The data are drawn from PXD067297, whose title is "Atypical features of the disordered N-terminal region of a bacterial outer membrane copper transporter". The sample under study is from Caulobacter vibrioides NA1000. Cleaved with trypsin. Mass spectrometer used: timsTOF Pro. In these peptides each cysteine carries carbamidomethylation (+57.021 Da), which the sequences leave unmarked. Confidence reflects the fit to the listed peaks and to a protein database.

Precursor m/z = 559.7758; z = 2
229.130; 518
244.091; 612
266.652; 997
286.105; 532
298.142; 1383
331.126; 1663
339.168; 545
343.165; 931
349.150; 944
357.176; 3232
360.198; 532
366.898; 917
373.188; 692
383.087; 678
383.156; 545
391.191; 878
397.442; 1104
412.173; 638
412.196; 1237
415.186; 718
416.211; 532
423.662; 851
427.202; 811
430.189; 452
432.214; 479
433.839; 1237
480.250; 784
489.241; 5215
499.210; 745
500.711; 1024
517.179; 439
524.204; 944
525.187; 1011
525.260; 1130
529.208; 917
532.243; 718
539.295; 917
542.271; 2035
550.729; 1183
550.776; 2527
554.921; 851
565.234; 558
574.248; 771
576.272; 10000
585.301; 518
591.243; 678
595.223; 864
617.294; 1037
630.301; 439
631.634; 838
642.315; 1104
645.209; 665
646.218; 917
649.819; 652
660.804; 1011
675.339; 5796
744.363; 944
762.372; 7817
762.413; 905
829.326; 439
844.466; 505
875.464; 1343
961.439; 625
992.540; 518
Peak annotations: y2-NH3 (229.130) | b3 (244.091) | internal SGGE (331.126) | b4-H2O (339.168) | b4 (357.176) | y4-NH3 (415.186) | y4 (432.214) | y5 (489.241) | b6-H2O (525.260) | prec-H2O++ (550.776) | y6 (576.272) | b7 (630.301) | y7 (675.339) | b9 (744.363) | y8 (762.372) | y9 (875.464)
Likeliest peptide: GADISVSGGEAR
Estimated probability: 99%
Mods: none | Precursor error: +0.6 ppm | Share of listed intensity explained: 52% | Bonds covered: 7 of 11 | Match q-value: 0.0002 | Protein match: UDP-N-acetylglucosamine 1-carboxyvinyltransferase (murA, B8GZB1) | Position in protein: 347-358 | Order not fixed by the main ion series: G1-D3, E10-R12